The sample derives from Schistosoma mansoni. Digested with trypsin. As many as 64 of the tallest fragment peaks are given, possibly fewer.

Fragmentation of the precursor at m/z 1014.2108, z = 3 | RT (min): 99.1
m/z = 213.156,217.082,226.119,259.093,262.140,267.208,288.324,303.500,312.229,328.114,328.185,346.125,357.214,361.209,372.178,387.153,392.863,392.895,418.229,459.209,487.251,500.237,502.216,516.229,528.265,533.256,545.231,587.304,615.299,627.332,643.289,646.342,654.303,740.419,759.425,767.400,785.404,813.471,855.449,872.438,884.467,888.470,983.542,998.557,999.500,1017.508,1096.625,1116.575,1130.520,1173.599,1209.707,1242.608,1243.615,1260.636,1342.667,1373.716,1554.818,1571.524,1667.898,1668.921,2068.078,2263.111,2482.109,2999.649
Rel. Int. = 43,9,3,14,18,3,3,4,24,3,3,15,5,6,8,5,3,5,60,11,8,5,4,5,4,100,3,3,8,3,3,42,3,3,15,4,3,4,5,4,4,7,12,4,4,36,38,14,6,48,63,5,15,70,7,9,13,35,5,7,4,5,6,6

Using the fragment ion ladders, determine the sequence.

The precursor at m/z 1014.2108, charge 3+, has a neutral mass of 3039.611 Da.

y series read C-terminus first; origin at water plus a proton (19.018):
y2 262.140: +243.122 = perhaps D + K, or R + S (order unknown)
y3 361.209: +99.069 = V
y4 418.229: +57.020 = G
y5 533.256: +115.027 = a gap consistent with D
y6 646.342: +113.086 = L/I
y7 759.425: +113.083 = L/I
y8 888.470: +129.045 = E
y9 1017.508: +129.038 = E
y10 1116.575: +99.067 = V
y11 1173.599: +57.024 = G
y12 1260.636: +87.037 = S
y13 1373.716: +113.080 = L/I
The whole peptide (MH+) lies 1666.90 above the last y ion, matching residues left unassigned

Series: b; read from: N-terminus; start: a proton (1.007):
b2 213.156: +212.149 = perhaps L/I + V (order unknown)
b3 312.229: +99.073 = V
b? 740.419: +428.190 = residues left unassigned
b? 855.449: +115.030 = D
b? 983.542: +128.093 = K
b? 1096.625: +113.083 = L/I
b? 1209.707: +113.082 = L/I
b? 1554.818: +345.111 = residues left unassigned
b? 1667.898: +113.080 = L/I

The steps fix [212.149 Da]V[428.190 Da]DKLL[345.111 Da]LLSGVEELL[115.027 Da]GV[243.122 Da], where a mass stands for residues that they leave open. Any L could be I.

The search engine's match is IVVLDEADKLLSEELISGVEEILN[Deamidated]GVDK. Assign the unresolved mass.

IV accounts for the 212.149 gap (calc. 212.152).
LDEA accounts for the 428.190 gap (calc. 428.191).
SEE accounts for the 345.111 gap (calc. 345.117).
N[Deamidated] accounts for the 115.027 gap (calc. 115.027).
DK accounts for the 243.122 gap (calc. 243.122).
The whole peptide comes to 3039.611 Da, against 3039.611 measured.

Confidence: 0.99
Assigned peaks: 533.26 = y5, 1260.64 = y12, 1209.71 = b11, 418.23 = y4, 1173.60 = y11, 213.16 = b2, 646.34 = y6, 1096.63 = b10, 1017.51 = y9, 312.23 = b3, 262.14 = y2, 1243.62 = y12-NH3, 346.13 = int. SEE, 759.43 = y7, 1116.58 = y10, 259.09 = int. EE, 1554.82 = b14, 983.54 = b9, 459.21 = int. LSEE, 217.08 = int. SE, 1373.72 = y13, 372.18 = int. EEL, 888.47 = y8, 361.21 = y3, 357.21 = int. DKL, 855.45 = b8, 1242.61 = y12-H2O, 516.23 = y5-NH3, 1667.90 = b15, 387.15 = int. N[Deamidated]GVD, 999.50 = y9-H2O, 587.30 = y11++, 328.11 = int. SEE-H2O, 328.19 = int. VLD, 740.42 = b7